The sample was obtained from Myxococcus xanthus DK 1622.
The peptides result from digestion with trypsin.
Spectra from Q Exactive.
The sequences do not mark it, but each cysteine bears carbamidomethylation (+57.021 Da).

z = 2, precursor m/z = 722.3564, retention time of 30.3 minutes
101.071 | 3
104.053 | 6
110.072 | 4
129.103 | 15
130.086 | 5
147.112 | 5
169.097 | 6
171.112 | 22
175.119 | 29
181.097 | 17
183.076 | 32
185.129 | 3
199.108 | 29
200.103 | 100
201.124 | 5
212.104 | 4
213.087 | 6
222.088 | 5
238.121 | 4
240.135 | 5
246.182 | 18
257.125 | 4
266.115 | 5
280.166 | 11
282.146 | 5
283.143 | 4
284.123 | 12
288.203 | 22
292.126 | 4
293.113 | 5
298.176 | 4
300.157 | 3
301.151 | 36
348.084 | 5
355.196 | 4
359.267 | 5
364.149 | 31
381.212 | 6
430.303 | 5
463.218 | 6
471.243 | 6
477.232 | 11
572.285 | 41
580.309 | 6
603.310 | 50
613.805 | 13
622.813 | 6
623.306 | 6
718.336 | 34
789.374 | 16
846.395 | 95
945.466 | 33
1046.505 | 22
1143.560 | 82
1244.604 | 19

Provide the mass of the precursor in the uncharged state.
M = (m/z − 1.00728) × 2 = 1442.698 Da.

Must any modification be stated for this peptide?
Yes, as follows: deamidation on N9.

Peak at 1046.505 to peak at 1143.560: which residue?
That is a gap of 97.055, so it matches proline (P) (residue mass 97.053).

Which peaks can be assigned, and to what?
- 175.119: y1+ +R
- 288.203: y2+ +L
- 603.310: y5+ +GEE
- 718.336: y6+ +N[Deamidated]
- 789.374: y7+ +A
- 846.395: y8+ +G
- 945.466: y9+ +V
- 1046.505: y10+ +T
- 1143.560: y11+ +P
- 572.285: y11++
- 1244.604: y12+ +T
- 622.813: y12++
- 200.103: b2+ +AQ
- 301.151: b3+ +T
- 613.805: y12-H2O++
- 183.076: b2-NH3+
- 283.143: b3-H2O+
- 284.123: b3-NH3+
- 580.309: b6-H2O+
- 171.112: internal-TP-CO
- 181.097: internal-TP-H2O
- 199.108: internal-TP
- 201.124: internal-TV
- 280.166: internal-PTV-H2O
- 282.146: internal-TPT-H2O
- 298.176: internal-PTV
- 300.157: internal-TPT
- 355.196: internal-PTVG
- 101.071: immonium Q

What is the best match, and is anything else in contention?
1. AQTPTVGAN[Deamidated]GEELR (high)